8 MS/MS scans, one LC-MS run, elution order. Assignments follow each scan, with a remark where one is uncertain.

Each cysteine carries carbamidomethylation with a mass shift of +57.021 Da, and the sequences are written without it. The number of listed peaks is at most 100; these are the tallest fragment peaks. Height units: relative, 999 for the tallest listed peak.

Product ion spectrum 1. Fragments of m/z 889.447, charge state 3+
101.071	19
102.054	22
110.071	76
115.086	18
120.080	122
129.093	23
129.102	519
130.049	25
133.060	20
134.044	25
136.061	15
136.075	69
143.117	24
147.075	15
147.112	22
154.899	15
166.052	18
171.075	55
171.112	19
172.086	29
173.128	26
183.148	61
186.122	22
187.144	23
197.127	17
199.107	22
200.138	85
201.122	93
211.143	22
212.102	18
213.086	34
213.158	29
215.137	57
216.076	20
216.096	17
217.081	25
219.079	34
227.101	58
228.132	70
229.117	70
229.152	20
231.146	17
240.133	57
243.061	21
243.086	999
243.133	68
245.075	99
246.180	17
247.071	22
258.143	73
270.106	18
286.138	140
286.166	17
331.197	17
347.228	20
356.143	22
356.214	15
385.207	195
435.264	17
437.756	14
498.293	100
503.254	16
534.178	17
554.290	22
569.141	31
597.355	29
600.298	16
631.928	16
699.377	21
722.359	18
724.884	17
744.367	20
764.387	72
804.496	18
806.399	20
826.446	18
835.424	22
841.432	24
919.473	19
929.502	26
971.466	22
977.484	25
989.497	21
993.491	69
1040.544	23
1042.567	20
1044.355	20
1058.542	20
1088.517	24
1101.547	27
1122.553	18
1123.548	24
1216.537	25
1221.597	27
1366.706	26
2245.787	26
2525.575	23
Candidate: DMAKAQEELAEKVVEGTAGGGM(+15.99)VTVK with an M+2 precursor - 90%
Stretches of unproven order: D1-M2, A3-E11, K12-V13, V14-E15, G16-T17, G19-V23
Fragment assignments: y1 at 147.112, y2 at 246.180, y3 at 347.228, y8 at 764.387, y9 at 835.424, y11 at 993.491, y13 at 1221.597, y15(2+) at 724.884, b2 at 247.071, b11 at 1216.537, b13(2+) at 722.359, y1-H2O at 129.102, y2-NH3 at 229.152, y4-NH3(2+) at 215.137, y12-CH4SO at 1058.542, y22-NH3(2+) at 1101.547, a2 at 219.079, Q immonium at 101.071, E immonium at 102.054

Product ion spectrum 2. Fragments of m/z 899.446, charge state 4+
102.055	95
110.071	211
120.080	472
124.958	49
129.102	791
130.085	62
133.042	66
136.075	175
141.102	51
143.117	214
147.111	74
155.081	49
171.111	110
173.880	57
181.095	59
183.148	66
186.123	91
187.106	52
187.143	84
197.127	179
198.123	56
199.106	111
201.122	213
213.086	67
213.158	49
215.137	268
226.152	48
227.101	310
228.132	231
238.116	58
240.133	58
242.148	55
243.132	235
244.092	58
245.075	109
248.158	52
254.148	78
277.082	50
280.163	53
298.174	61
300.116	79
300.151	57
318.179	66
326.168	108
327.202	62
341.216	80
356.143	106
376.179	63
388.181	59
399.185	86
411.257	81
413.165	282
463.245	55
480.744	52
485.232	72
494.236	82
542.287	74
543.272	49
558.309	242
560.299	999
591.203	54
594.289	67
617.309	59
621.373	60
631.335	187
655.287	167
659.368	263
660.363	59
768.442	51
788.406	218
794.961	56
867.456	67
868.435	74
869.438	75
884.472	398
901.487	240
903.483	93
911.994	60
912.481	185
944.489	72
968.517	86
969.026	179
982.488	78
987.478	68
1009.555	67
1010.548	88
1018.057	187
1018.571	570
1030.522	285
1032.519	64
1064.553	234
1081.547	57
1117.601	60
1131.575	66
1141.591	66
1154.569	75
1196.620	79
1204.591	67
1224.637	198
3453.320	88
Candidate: FGLADKMSHISTGGGASLEFM(+15.99)EGKELPGVAALNDK with an M+1 precursor - 90%
Stretches of unproven order: F1-L3, A4-H9, I10-S11, T12-A16, S17-L26, P27-V29, A31-L32, N33-D34
Fragment assignments: y1 at 147.111, y3 at 376.179, y5 at 560.299, y6 at 631.335, y9 at 884.472, y19(2+) at 1032.519, b3 at 318.179, b9(2+) at 494.236, b11(2+) at 594.289, y1-H2O at 129.102, y1-NH3 at 130.085, y5-H2O at 542.287, y5-NH3 at 543.272, y9-NH3 at 867.456, b9-H2O(2+) at 485.232, internal GVA at 228.132, internal GLA at 242.148, internal PGV at 254.148, internal LAD at 300.151, E immonium at 102.055, H immonium at 110.071, F immonium at 120.080

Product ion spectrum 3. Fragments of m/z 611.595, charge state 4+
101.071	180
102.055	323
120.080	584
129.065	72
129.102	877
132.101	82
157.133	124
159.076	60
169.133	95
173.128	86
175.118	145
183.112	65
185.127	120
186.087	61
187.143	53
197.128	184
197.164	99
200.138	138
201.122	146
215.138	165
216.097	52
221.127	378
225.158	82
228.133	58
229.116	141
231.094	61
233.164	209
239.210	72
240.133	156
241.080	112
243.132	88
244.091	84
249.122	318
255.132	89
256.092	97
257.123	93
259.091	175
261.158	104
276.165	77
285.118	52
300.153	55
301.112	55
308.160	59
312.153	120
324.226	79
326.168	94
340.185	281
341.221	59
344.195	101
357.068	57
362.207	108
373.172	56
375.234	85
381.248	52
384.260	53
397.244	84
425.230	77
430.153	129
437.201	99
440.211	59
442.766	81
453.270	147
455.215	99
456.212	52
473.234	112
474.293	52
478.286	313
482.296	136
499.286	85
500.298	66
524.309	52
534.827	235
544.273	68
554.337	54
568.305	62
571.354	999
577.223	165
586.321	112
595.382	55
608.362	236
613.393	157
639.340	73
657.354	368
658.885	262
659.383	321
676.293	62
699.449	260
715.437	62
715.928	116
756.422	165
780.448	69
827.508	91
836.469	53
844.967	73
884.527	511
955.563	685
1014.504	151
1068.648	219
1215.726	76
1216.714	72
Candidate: AKAIDSAVEELTFIAGQKPVVTR - 99%
Peptide ends: one end was not made by the enzyme; Stretches of unproven order: A1-K2, A3-I4, P19-V20
Fragment assignments: y1 at 175.118, y2 at 276.165, y3 at 375.234, y5 at 571.354, y6 at 699.449, y7 at 827.508, y8 at 884.527, y8(2+) at 442.766, y9 at 955.563, y9(2+) at 478.286, y10 at 1068.648, y10(2+) at 534.827, y11 at 1215.726, y11(2+) at 608.362, y12(2+) at 658.885, b2 at 200.138, b4 at 384.260, b5 at 499.286, b6 at 586.321, b7 at 657.354, b8 at 756.422, b10 at 1014.504, y6-H2O(2+) at 341.221, b2-NH3 at 183.112, b6-H2O at 568.305, b7-H2O at 639.340, internal AG at 129.065, internal AI-CO at 157.133, internal SA at 159.076, internal PV-CO at 169.133, internal VT-CO at 173.128, internal AI at 185.127, internal GQ at 186.087, internal LT-CO at 187.143, internal PV at 197.128, internal VT at 201.122, internal LT at 215.138, internal TF-CO at 221.127, internal ID at 229.116, internal FI-CO at 233.164, internal EE-H2O at 241.080, internal EL at 243.132, internal TF at 249.122, internal AGQ at 257.123, internal EE at 259.091, internal FI at 261.158, internal AID at 300.153, internal LTF-H2O at 344.195, internal LTF at 362.207, internal DSAV at 373.172, internal PVVT at 397.244, Q immonium at 101.071, E immonium at 102.055, F immonium at 120.080, y12(2+)+i at 659.383

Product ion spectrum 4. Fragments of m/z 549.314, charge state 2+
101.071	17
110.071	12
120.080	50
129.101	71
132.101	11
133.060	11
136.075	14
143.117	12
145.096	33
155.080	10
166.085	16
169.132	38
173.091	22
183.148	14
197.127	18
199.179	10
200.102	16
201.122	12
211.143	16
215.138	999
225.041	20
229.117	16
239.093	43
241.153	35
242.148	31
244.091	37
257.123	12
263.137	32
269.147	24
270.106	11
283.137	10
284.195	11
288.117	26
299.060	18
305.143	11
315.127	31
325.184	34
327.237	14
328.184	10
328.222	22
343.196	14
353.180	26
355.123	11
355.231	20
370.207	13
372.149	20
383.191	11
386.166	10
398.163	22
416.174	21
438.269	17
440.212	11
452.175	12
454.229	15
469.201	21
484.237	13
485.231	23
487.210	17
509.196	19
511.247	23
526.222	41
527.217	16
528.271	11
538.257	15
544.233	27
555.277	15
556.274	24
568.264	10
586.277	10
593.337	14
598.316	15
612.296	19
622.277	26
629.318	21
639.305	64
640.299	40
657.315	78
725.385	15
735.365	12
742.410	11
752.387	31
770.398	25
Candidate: TADQAGLIIPV - 99%
Peptide ends: one end was not made by the enzyme; Stretches of unproven order: T1-A2, P10-V11
Fragment assignments: y2 at 215.138, y3 at 328.222, b2 at 173.091, b3 at 288.117, b4 at 416.174, b5 at 487.210, b6 at 544.233, b7 at 657.315, b8 at 770.398, y2-H2O at 197.127, b2-H2O at 155.080, b3-H2O at 270.106, b4-H2O at 398.163, b5-H2O at 469.201, b6-H2O at 526.222, b7-H2O at 639.305, b8-H2O at 752.387, a2 at 145.096, a7 at 629.318, internal IP-CO at 183.148, internal QA at 200.102, internal IP at 211.143, internal AGL at 242.148, internal DQ at 244.091, internal QAG at 257.123, internal GLI at 284.195, internal ADQ at 315.127, internal AGLI at 355.231, internal QAGL at 370.207, internal DQAG at 372.149, internal ADQA at 386.166, Q immonium at 101.071

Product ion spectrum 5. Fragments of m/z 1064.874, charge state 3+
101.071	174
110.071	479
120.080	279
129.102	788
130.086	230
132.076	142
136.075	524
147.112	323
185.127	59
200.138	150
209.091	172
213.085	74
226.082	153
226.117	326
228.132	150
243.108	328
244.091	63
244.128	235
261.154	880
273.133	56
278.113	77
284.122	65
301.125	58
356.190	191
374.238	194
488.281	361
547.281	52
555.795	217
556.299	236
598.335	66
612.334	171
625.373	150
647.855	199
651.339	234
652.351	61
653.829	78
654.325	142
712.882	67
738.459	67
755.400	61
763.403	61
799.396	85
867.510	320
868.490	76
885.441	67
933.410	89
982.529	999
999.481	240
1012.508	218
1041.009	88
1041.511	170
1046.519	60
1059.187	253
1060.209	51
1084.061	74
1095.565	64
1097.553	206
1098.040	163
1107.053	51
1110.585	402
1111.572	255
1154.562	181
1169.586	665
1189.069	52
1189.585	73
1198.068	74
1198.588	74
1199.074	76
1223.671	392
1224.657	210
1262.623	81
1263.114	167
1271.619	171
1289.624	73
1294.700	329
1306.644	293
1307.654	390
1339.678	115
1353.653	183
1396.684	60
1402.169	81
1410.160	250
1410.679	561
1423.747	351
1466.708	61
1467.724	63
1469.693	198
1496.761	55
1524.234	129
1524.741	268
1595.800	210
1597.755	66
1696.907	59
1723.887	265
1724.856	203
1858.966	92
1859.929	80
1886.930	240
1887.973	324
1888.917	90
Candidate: NQLLRIEDQLAETAQYHGINSFYNLNK - 99%
Peptide ends: one end was not made by the enzyme; Stretches of unproven order: N1-Q2, L4-R5, T13-A14, S21-F22
Fragment assignments: y1 at 147.112, y2 at 261.154, y3 at 374.238, y4 at 488.281, y5 at 651.339, y7 at 885.441, y8 at 999.481, y10 at 1169.586, y11 at 1306.644, y11(2+) at 653.829, y12 at 1469.693, y13 at 1597.755, y13(2+) at 799.396, b2 at 243.108, b3 at 356.190, b5 at 625.373, b6 at 738.459, b7 at 867.510, b8 at 982.529, b9 at 1110.585, b9(2+) at 555.795, b10 at 1223.671, b10(2+) at 612.334, b11 at 1294.700, b11(2+) at 647.855, b12 at 1423.747, b15 at 1723.887, b16 at 1886.930, b17(2+) at 1012.508, b18(2+) at 1041.009, b19(2+) at 1097.553, b22(2+) at 1271.619, b25(2+) at 1466.708, y1-H2O at 129.102, y1-NH3 at 130.086, y2-NH3 at 244.128, y11-NH3 at 1289.624, y20-H2O(2+) at 1154.562, y23-H2O(2+) at 1353.653, y24-NH3(2+) at 1410.679, b2-NH3 at 226.082, b9-NH3(2+) at 547.281, b21-NH3(2+) at 1189.585, b22-H2O(2+) at 1262.623, b22-NH3(2+) at 1263.114, prec-NH3(3+) at 1059.187, internal LA at 185.127, internal IN-CO at 200.138, internal IN at 228.132, internal DQ at 244.091, internal YH-CO at 273.133, internal YN at 278.113, internal YH at 301.125, Q immonium at 101.071, H immonium at 110.071, F immonium at 120.080, Y immonium at 136.075, b9(2+)+i at 556.299, b18(2+)+i at 1041.511, y11+i at 1307.654

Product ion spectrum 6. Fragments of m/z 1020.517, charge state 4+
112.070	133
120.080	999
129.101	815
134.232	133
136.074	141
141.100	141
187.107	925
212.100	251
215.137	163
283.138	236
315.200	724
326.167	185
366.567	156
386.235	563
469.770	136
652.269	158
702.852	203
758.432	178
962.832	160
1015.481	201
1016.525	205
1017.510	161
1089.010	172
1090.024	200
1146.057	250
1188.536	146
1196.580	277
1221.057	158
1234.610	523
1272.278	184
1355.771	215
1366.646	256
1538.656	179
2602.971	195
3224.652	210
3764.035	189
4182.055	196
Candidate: NTM(+15.99)TRRAVEQAELNGLNDFLTGPNAIAFSTEDVVAPAK with an M+2 precursor - 60%
Fragment assignments: y3 at 315.200, y4 at 386.235, y10 at 1016.525, y12 at 1234.610, b7(3+) at 283.138, b18(2+) at 1015.481, b19(2+) at 1089.010, y1-H2O at 129.101, F immonium at 120.080

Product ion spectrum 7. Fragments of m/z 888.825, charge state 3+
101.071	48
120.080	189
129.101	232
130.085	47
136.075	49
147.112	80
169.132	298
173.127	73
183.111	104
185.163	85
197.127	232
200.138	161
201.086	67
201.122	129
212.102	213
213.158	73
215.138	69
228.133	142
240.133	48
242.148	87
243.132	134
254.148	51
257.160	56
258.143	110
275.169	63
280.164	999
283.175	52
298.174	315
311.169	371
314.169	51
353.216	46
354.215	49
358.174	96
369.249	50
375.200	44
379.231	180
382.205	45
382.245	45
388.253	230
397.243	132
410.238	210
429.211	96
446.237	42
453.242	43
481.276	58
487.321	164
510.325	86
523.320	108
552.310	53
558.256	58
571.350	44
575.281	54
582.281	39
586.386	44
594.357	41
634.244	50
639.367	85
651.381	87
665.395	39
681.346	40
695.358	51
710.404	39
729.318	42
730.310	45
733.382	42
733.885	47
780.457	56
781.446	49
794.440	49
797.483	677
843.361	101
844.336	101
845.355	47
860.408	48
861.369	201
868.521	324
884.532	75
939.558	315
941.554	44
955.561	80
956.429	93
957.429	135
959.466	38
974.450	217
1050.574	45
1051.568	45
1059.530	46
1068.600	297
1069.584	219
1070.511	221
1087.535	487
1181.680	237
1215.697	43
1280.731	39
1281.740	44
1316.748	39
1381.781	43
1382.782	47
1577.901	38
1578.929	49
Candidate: QVFAENGDLIPVTVIEAAPNVVLQK - 99%
Peptide ends: one end was not made by the enzyme; Stretches of unproven order: Q1-V2, N6-D8, P11-V14, P19-N20
Fragment assignments: y1 at 147.112, y2 at 275.169, y3 at 388.253, y4 at 487.321, y5 at 586.386, y7 at 797.483, y8 at 868.521, y9 at 939.558, y10 at 1068.600, y11 at 1181.680, b2 at 228.133, b3 at 375.200, b4 at 446.237, b5 at 575.281, b8 at 861.369, b9 at 974.450, b10 at 1087.535, y1-H2O at 129.101, y1-NH3 at 130.085, y2-H2O at 257.160, y2-NH3 at 258.143, y7-NH3 at 780.457, y10-NH3 at 1051.568, b3-NH3 at 358.174, b4-NH3 at 429.211, b5-NH3 at 558.256, b7-NH3 at 729.318, b8-H2O at 843.361, b8-NH3 at 844.336, b9-NH3 at 957.429, b10-NH3 at 1070.511, a1 at 101.071, a2 at 200.138, internal PV-CO at 169.132, internal VT-CO at 173.127, internal VT-H2O at 183.111, internal VI-CO at 185.163, internal PV at 197.127, internal AE at 201.086, internal VT at 201.122, internal PN at 212.102, internal VI at 213.158, internal IE-CO at 215.138, internal AAP at 240.133, internal LQ at 242.148, internal IE at 243.132, internal PVT-H2O at 280.164, internal PVT at 298.174, internal PNV at 311.169, internal IEA at 314.169, internal APNV at 382.205, internal PVTV at 397.243, internal PNVV at 410.238, internal PVTVI at 510.325, internal PNVVL at 523.320, internal PVTVIE at 639.367, internal PNVVLQ at 651.381, F immonium at 120.080

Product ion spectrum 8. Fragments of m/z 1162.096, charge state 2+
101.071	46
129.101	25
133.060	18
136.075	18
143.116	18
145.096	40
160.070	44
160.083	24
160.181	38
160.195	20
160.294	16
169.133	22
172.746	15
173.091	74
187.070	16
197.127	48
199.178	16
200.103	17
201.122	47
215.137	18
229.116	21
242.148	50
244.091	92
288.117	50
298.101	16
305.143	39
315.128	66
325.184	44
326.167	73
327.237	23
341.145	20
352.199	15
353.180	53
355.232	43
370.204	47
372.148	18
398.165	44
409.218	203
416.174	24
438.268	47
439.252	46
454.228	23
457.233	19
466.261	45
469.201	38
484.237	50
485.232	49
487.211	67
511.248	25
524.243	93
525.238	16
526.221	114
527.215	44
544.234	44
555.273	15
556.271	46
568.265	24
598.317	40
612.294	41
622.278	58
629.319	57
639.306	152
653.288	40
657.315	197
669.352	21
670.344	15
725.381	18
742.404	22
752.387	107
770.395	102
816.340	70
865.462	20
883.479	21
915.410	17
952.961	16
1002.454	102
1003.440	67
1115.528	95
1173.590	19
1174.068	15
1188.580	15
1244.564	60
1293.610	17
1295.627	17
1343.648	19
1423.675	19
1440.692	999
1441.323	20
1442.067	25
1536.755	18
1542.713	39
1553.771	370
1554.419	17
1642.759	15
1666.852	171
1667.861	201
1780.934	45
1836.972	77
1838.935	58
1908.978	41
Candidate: TADQAGLIIPVEISVYEDRSF - 99%
Peptide ends: one end was not made by the enzyme; Stretches of unproven order: T1-A2, R19-F21
Fragment assignments: y3 at 409.218, y4 at 524.243, y5 at 653.288, y6 at 816.340, y7 at 915.410, y8 at 1002.454, y9 at 1115.528, y10 at 1244.564, y11 at 1343.648, y12 at 1440.692, y13 at 1553.771, y14 at 1666.852, y16 at 1836.972, b2 at 173.091, b3 at 288.117, b4 at 416.174, b5 at 487.211, b6 at 544.234, b7 at 657.315, b8 at 770.395, b9 at 883.479, y12-NH3 at 1423.675, y13-NH3 at 1536.755, b4-H2O at 398.165, b5-H2O at 469.201, b6-H2O at 526.221, b6-NH3 at 527.215, b7-H2O at 639.306, b8-H2O at 752.387, b9-H2O at 865.462, a2 at 145.096, a7 at 629.319, a8 at 742.404, internal PV-CO at 169.133, internal AD at 187.070, internal PV at 197.127, internal QA at 200.103, internal IS at 201.122, internal VE at 229.116, internal AGL at 242.148, internal DQ at 244.091, internal ADQ at 315.128, internal PVE at 326.167, internal AGLI at 355.232, internal QAGL at 370.204, internal DQAG at 372.148, internal IPVE at 439.252, Q immonium at 101.071, Y immonium at 136.075, y14+i at 1667.861

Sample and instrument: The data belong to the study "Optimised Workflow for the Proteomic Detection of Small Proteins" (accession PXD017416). The sample derives from Bacillus subtilis subsp. subtilis str. 168. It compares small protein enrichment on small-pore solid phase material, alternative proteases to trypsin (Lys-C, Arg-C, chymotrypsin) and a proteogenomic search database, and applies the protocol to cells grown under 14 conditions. Experimental condition: strain: 168 trp+; material: cells (intracellular proteins); extract: Lys-C digest; method: Q Exactive, HCD. The digestion used trypsin. Fragmentation method: HCD.